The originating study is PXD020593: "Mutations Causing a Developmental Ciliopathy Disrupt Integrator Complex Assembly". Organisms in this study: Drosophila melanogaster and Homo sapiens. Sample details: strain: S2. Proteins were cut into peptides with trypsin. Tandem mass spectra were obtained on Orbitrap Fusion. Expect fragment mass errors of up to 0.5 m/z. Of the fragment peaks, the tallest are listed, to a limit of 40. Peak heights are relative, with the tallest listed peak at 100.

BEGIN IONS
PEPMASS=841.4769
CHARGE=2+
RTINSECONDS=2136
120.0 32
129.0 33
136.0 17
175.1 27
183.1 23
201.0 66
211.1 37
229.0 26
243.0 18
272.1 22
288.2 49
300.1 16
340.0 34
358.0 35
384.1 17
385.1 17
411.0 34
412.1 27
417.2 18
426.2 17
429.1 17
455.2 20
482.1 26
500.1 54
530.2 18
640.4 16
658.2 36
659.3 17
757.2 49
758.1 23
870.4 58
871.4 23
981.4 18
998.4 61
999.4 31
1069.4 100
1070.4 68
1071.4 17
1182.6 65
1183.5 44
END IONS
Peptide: EVEAALAQLVQLELR
Estimated probability: 0.99
Mods: none; Molecular formula: C74H128N20O24; Precursor error: -1.1 ppm; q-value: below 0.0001; Order not fixed by the main ion series: E1-V2
Annotated peaks:
y1: 175.1
y2: 288.2
y3: 417.2
y4: 530.2
y5: 658.2
y6: 757.2
y7: 870.4
y8: 998.4
y9: 1069.4
y10: 1182.6
b2: 229.0
b3: 358.0
b4: 429.1
b5: 500.1
y8-NH3: 981.4
b2-H2O: 211.1
b3-H2O: 340.0
b4-H2O: 411.0
b5-H2O: 482.1
a2: 201.0
y5+i: 659.3
y6+i: 758.1
y7+i: 871.4
y8+i: 999.4
y9+i: 1070.4
y10+i: 1183.5